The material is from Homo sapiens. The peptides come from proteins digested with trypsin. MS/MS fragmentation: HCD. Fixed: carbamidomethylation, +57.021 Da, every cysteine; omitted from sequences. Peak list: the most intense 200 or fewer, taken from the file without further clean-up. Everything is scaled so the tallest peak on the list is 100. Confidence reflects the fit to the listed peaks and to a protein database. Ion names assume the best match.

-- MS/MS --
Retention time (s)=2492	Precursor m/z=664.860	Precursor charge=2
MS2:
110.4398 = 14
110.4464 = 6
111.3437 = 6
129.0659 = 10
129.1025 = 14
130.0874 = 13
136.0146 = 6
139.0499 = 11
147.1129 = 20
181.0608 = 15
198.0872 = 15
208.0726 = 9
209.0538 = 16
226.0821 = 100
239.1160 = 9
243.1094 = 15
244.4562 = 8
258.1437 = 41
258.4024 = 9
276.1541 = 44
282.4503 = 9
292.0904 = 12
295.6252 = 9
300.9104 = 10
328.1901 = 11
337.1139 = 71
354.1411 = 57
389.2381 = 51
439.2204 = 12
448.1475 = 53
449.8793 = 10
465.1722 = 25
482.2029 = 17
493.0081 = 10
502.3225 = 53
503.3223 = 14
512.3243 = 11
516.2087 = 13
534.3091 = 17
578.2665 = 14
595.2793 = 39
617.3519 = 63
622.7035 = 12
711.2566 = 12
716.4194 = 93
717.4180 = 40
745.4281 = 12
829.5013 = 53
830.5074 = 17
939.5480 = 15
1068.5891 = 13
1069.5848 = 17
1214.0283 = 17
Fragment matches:
129.10 y1-H2O
130.09 y1-NH3
147.11 y1
226.08 b2-H2O
243.11 internal NQ
258.14 y2-H2O
276.15 y2
354.14 b3-H2O
389.24 y3
482.20 b4-H2O
502.32 y4
503.32 y4 isotope
534.31 y9-H2O^2
595.28 b5-H2O
617.35 y5
716.42 y6
717.42 y6 isotope
829.50 y7
830.51 y7 isotope
939.55 y8-H2O
1068.59 y9-NH3
1069.58 y9-NH3 isotope
Sequence: (ac)-SNQQLVDIIEK
Estimated confidence: 90%
Modifications: acetylation on the N-terminus
Share of listed intensity explained: 64%
Cleavages seen: 7 of 10
Protein's organism: Homo sapiens
Order not fixed by the main ion series: S1-Q4